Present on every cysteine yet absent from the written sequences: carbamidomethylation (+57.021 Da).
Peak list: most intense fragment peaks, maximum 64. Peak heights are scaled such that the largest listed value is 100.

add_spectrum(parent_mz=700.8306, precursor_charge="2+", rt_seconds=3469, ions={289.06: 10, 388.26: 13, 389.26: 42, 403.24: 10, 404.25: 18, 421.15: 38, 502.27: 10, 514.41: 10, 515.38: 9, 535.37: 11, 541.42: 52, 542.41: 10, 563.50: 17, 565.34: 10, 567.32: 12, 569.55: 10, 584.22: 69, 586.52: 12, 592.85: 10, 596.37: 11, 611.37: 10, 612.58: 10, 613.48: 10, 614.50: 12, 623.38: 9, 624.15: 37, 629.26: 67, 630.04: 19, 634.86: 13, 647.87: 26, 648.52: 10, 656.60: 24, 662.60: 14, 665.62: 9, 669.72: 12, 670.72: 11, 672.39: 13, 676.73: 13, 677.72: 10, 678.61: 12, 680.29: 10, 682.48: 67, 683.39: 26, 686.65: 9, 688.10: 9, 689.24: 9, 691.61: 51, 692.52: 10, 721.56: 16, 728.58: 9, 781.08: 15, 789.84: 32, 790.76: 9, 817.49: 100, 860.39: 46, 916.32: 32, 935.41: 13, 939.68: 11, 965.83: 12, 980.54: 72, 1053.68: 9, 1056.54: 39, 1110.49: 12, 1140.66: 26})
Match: TDKPVYLYCQN
Posterior probability: 0.99
Modifications: only the fixed ones; Formula: C62H93N15O20S; Calculated mass: 1399.6442 Da; Share of listed intensity explained: 39%; Backbone bonds with an ion: 6 of 10; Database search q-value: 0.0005; Source protein: Uncharacterized protein YqhL (yqhL, P54510); Precursor neutral mass: 1399.647 Da
What each peak is: 403.24 [y3-H2O], 421.15 [y3], 541.42 [b5], 542.41 [b5 M+1], 584.22 [y4], 592.85 [y9(2+)], 680.29 [y5-NH3], 691.61 [prec-H2O(2+)], 817.49 [b7], 860.39 [y6], 980.54 [b8], 1056.54 [y8], 1140.66 [b9]

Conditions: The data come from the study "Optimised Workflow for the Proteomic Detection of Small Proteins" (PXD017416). The specimen is from Bacillus subtilis subsp. subtilis str. 168. Conditions of this sample: strain: 168 trp+; material: cells; extract: trypsin digest; method: LTQ Orbitrap Elite, CID. The proteins had been digested by trypsin. The peptide ions were fragmented by CID. Fragment masses are of low resolution, good to about 0.5 m/z.